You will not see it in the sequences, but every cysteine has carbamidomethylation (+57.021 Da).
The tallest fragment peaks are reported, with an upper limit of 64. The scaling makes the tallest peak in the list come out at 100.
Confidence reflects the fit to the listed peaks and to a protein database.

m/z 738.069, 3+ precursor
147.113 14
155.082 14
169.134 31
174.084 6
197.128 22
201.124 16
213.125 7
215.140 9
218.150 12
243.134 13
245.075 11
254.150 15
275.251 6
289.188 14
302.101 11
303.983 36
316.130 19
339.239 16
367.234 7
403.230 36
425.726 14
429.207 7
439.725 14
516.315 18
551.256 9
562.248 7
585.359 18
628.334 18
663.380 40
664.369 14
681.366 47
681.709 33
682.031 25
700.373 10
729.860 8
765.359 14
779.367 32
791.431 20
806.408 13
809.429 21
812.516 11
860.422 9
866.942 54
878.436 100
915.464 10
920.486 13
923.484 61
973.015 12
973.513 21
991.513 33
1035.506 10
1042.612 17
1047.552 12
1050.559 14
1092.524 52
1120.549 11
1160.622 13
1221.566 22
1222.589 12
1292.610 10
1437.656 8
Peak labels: 147.113 y1, 339.239 a4, 367.234 b4, 585.359 y5, 664.369 b7-H2O, 681.366 y18+++, 700.373 y19+++, 809.429 y14++, 812.516 y7, 866.942 y15++, 923.484 y16++, 973.015 y17++, 973.513 y17++ M+1, 1042.612 y9
Top hit: IGPVLDSSCLQTEVKPVLEK
Reliability: high, 90%
Molecular formula: C97H166N24O32S
Monoisotopic mass: 2211.1821 Da
Share of listed intensity explained: 27%
Bonds covered: 10 of 19
Residues whose order the peaks leave open: S7-Q11, T12-E13, V14-K15, P16-E19

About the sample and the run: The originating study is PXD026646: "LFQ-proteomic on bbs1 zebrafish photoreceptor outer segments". Species of origin: Danio rerio. The sample: material: photoreceptor outer segments (retina); genotype: wild type sibling; time: adult, 5 months; extract: sucrose gradient enriched outer segments. The protease used was trypsin. These are HCD spectra acquired on Q Exactive HF.